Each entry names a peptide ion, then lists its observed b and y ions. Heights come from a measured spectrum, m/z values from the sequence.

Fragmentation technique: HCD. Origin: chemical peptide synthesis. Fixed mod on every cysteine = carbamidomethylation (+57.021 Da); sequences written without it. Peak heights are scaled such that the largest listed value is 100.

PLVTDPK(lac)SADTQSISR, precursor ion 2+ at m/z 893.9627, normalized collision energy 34
1576.781;6 [y_14+], 1477.713;18 [y_13+], 1376.665;10 [y_12+], 1261.638;100 [y_11+], 1164.585;6 [y_10+]
964.469;23 [y_9+], 877.437;10 [y_8+], 806.400;5 [y_7+], 691.373;21 [y_6+], 631.323;12 [y_11++]
590.326;4 [y_5+], 526.287;14 [b_5+], 462.267;8 [y_4+], 411.260;5 [b_4+], 375.235;3 [y_3+]
310.213;16 [b_3+], 262.151;4 [y_2+], 211.144;74 [b_2+], 175.119;15 [y_1+]

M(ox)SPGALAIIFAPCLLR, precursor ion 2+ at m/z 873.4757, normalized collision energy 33
1414.824;23 [y_13+], 757.391;31 [b_8+], 644.307;42 [b_7+], 573.270;34 [b_6+], 551.826;95 [y_9++]
460.186;34 [b_5+], 389.149;23 [b_4+], 332.127;16 [b_3+], 288.203;52 [y_2+], 235.075;73 [b_2+]
175.119;100 [y_1+]

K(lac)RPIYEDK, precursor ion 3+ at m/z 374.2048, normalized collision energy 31
920.484;1 [y_7+], 859.467;1 [b_6+], 764.383;1 [y_6+], 730.425;5 [b_5+], 667.330;6 [y_5+]
567.361;31 [b_4+], 554.246;35 [y_4+], 460.745;6 [y_7++], 454.277;3 [b_3+], 391.182;12 [y_3+]
382.695;8 [y_6++], 357.224;100 [b_2+], 284.184;1 [b_4++], 277.626;8 [y_4++], 262.140;39 [y_2+]
227.642;2 [b_3++], 196.095;1 [y_3++], 179.116;4 [b_2++], 147.113;80 [y_1+]

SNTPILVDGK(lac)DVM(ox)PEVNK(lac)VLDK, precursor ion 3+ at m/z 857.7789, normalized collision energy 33
1474.746;4 [y_12+], 1359.719;4 [y_11+], 1260.650;15 [y_10+], 1212.611;3 [b_11+], 1113.615;100 [y_9+]
1097.584;3 [b_10+], 1049.522;2 [b_18++], 949.464;4 [b_17++], 897.468;2 [b_9+], 887.520;13 [y_7+]
840.446;2 [b_8+], 788.451;19 [y_6+], 725.419;6 [b_7+], 674.408;6 [y_5+], 630.829;3 [y_10++]
626.351;4 [b_6+], 557.311;16 [y_9++], 513.267;5 [b_5+], 474.292;10 [y_4+], 400.183;3 [b_4+]
375.224;13 [y_3+], 303.130;16 [b_3+], 262.140;10 [y_2+], 202.082;25 [b_2+], 147.113;9 [y_1+]

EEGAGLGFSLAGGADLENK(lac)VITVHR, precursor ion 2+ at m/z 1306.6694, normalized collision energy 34
1851.992;27 [y_17+], 1764.960;25 [y_16+], 1651.876;79 [y_15+], 1580.839;100 [y_14+], 1523.818;18 [y_13+]
1466.796;20 [y_12+], 1395.759;31 [y_11+], 1280.732;54 [y_10+], 1167.648;28 [y_9+], 1038.605;32 [y_8+]
924.562;16 [y_7+], 724.446;33 [y_6+], 625.378;49 [y_5+], 512.294;66 [y_4+], 411.246;17 [y_3+]
316.114;10 [b_3+], 312.178;44 [y_2+], 259.092;17 [b_2+], 175.119;60 [y_1+]

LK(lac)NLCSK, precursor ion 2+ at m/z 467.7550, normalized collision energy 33
541.334;16 [b_4+], 428.250;100 [b_3+], 314.207;85 [b_2+], 234.145;90 [y_2+], 147.113;54 [y_1+]

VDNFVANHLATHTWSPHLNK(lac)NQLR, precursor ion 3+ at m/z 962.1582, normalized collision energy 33
1565.818;20 [y_12+], 1464.771;13 [y_11+], 1278.691;39 [y_10+], 1191.659;100 [y_9+], 1155.596;23 [y_19++]
1094.607;16 [y_8+], 1063.056;18 [y_17++], 957.548;35 [y_7+], 897.421;26 [b_8+], 844.464;45 [y_6+]
783.413;14 [y_12++], 730.421;18 [y_5+], 710.852;12 [b_13++], 596.333;47 [y_9++], 575.282;13 [b_5+]
547.807;26 [y_8++], 476.214;61 [b_4+], 329.146;46 [b_3+], 288.203;14 [y_2+], 215.103;27 [b_2+]
175.119;45 [y_1+]

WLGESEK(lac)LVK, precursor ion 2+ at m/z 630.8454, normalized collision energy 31
1074.604;21 [y_9+], 1015.509;1 [b_8+], 961.520;100 [y_8+], 904.499;6 [y_7+], 902.425;2 [b_7+]
775.456;19 [y_6+], 688.424;10 [y_5+], 573.267;2 [b_5+], 559.381;8 [y_4+], 486.235;3 [b_4+]
481.264;2 [y_8++], 451.716;1 [b_7++], 359.265;8 [y_3+], 357.192;4 [b_3+], 300.171;21 [b_2+]
246.181;4 [y_2+], 147.113;14 [y_1+]

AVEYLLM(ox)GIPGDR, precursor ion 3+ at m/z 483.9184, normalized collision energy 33
893.444;2 [b_8+], 874.445;2 [y_8+], 761.361;4 [y_7+], 689.387;3 [b_6+], 614.326;13 [y_6+]
576.303;4 [b_5+], 557.304;2 [y_5+], 463.219;5 [b_4+], 444.220;100 [y_4+], 347.167;8 [y_3+]
300.155;8 [b_3+], 222.614;11 [y_4++], 175.119;26 [y_1+], 171.113;19 [b_2+]

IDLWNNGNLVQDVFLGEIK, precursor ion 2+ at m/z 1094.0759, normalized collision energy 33
1659.870;24 [y_15+], 1545.827;17 [y_14+], 1431.784;26 [y_13+], 1374.763;16 [y_12+], 1260.720;28 [y_11+]
1147.636;55 [y_10+], 1139.584;7 [b_10+], 1048.567;87 [y_9+], 1040.516;11 [b_9+], 920.509;47 [y_8+]
805.482;45 [y_7+], 706.413;71 [y_6+], 642.325;14 [b_5+], 559.345;73 [y_5+], 528.282;21 [b_4+]
446.261;100 [y_4+], 389.239;12 [y_3+], 342.202;58 [b_3+], 260.197;77 [y_2+], 229.118;78 [b_2+]
147.113;58 [y_1+]

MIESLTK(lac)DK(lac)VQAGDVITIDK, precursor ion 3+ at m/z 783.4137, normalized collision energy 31
1660.810;4 [b_14+], 1473.780;3 [y_13+], 1358.753;5 [y_12+], 1190.597;35 [b_9+], 1158.636;48 [y_11+]
1059.568;68 [y_10+], 990.481;32 [b_8+], 931.509;88 [y_9+], 875.454;5 [b_7+], 860.472;100 [y_8+]
830.909;5 [b_14++], 803.451;13 [y_7+], 744.884;3 [b_12++], 709.366;2 [b_11++], 688.424;20 [y_6+]
675.338;22 [b_6+], 645.336;1 [b_10++], 589.356;66 [y_5+], 574.291;25 [b_5+], 530.288;11 [y_10++]
476.271;79 [y_4+], 466.258;1 [y_9++], 461.206;17 [b_4+], 375.224;48 [y_3+], 374.174;43 [b_3+]
262.140;51 [y_2+], 245.132;67 [b_2+], 147.113;45 [y_1+]

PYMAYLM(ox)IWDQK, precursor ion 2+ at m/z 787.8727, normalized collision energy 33
1477.685;6 [y_11+], 1314.622;15 [y_10+], 1183.582;18 [y_9+], 1112.544;14 [y_8+], 999.468;3 [b_8+]
949.481;15 [y_7+], 886.384;5 [b_7+], 836.397;15 [y_6+], 739.348;9 [b_6+], 739.346;9 [y_11++]
689.362;17 [y_5+], 626.264;13 [b_5+], 576.278;37 [y_4+], 463.201;24 [b_4+], 392.164;32 [b_3+]
390.198;18 [y_3+], 275.171;21 [y_2+], 261.123;100 [b_2+], 147.113;10 [y_1+]